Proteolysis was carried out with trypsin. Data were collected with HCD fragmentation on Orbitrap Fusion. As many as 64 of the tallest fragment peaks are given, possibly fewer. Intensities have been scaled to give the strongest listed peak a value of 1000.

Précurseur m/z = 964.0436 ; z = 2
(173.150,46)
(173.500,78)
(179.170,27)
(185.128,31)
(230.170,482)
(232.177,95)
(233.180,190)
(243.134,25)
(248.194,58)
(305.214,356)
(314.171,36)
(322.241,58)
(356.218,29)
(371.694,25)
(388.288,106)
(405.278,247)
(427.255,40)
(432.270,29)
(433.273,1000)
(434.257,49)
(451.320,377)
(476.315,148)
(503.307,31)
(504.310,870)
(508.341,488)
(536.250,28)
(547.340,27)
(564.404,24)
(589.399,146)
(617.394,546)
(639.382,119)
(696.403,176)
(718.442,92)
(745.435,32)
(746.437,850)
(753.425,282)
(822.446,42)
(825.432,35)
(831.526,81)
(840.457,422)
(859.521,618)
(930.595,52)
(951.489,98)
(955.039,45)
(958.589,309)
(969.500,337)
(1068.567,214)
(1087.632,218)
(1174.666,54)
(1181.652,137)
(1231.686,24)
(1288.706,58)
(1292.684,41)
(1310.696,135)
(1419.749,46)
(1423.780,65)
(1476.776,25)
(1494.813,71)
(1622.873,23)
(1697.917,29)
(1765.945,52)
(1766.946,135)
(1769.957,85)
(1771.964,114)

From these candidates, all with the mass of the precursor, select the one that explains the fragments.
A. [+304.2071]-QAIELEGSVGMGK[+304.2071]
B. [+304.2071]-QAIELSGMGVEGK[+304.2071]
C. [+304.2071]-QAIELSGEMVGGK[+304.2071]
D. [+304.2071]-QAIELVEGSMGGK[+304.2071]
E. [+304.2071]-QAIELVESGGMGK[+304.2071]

Which one? E, [+304.2071]-QAIELVESGGMGK[+304.2071]. In terms of matched b and y ions, the counts are 18 for A, 14 for B, 14 for C, 20 for D and 24 for E.

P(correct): 99%
Ion assignments: internal AI (185.128); internal IE (243.134); intact tag (305.214); internal AIE (314.171); internal IEL (356.218); a_1 (405.278); internal AIEL (427.255); b_1 (433.273); y_1 (451.320); a_2 (476.315); b_2 (504.310); y_2 (508.341); a_3 (589.399); b_3 (617.394); y_3 (639.382); y_4 (696.403); a_4 (718.442); b_4 (746.437); y_5 (753.425); y_6-H2O (822.446); a_5 (831.526); y_6 (840.457); b_5 (859.521); a_6 (930.595); y_7-H2O (951.489); p-H2O++ (955.039); b_6 (958.589); y_7 (969.500); y_8 (1068.567); b_7 (1087.632); b_8 (1174.666); y_9 (1181.652); b_9 (1231.686); b_10 (1288.706); y_10-H2O (1292.684); y_10 (1310.696); b_11 (1419.749); y_11 (1423.780); b_12 (1476.776); y_12 (1494.813)